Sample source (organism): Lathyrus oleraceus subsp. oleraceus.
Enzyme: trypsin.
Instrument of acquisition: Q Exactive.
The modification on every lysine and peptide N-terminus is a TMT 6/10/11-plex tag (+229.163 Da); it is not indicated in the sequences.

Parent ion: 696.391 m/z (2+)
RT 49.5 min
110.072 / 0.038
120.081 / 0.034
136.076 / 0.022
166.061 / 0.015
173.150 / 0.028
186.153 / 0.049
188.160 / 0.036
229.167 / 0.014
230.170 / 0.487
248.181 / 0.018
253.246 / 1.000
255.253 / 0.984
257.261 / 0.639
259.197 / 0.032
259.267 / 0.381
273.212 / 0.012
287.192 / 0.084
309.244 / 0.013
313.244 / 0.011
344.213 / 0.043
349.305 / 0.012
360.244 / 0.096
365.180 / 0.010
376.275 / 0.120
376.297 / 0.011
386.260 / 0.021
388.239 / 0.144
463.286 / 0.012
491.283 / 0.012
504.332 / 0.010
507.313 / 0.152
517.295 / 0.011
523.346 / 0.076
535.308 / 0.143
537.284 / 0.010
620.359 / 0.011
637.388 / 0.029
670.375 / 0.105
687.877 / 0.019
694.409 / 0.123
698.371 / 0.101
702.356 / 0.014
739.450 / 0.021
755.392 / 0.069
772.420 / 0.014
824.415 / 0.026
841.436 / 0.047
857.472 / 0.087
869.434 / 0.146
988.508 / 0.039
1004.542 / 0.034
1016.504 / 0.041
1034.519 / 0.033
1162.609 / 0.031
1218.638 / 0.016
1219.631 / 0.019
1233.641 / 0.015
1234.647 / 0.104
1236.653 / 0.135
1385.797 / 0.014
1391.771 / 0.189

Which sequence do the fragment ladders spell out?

With m/z 696.391 and charge 2+, the precursor has a neutral mass of 1390.767 Da.

y series from the C-terminal end, starting value H2O + H+ (19.018):
y1 376.275: +357.257 = K(+229.16)
y2 523.346: +147.071 = F
y3 637.388: +114.042 = N
y4 694.409: +57.021 = G
y5 857.472: +163.063 = Y
y6 1004.542: +147.070 = F
The whole peptide (MH+) lies 387.23 above the last y ion, matching maybe A + S, or G + T, after taking off the terminal +229.16; order not shown

b ladder (N-terminus first), start = proton (1.007):
b1 287.192: +286.185 = G with the terminal +229.16
b2 388.239: +101.047 = T
b3 535.308: +147.069 = F
b4 698.371: +163.063 = Y
b5 755.392: +57.021 = G
b6 869.434: +114.042 = N
b7 1016.504: +147.070 = F
Subtracting water and the last b ion from MH+: 357.26 = K(+229.16)

Assigned peptide GTFYGNFK, theoretical mass 1390.765 Da.

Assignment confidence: 0.99
Assigned peaks: y_1 376.275; y_2 523.346; y_3 637.388; y_4 694.409; y_5 857.472; y_6 1004.542; b_1 287.192; b_2 388.239; b_3 535.308; b_4 698.371; b_5 755.392; b_6 869.434; b_7 1016.504; y_3-17 620.359; b_3-18 517.295; a_1 259.197; a_2 360.244; a_3 507.313; a_4 670.375; a_6 841.436; a_7 988.508; parent-17(2+) 687.877; parent 1391.771; immonium F 120.081; immonium Y 136.076; intact tag 230.170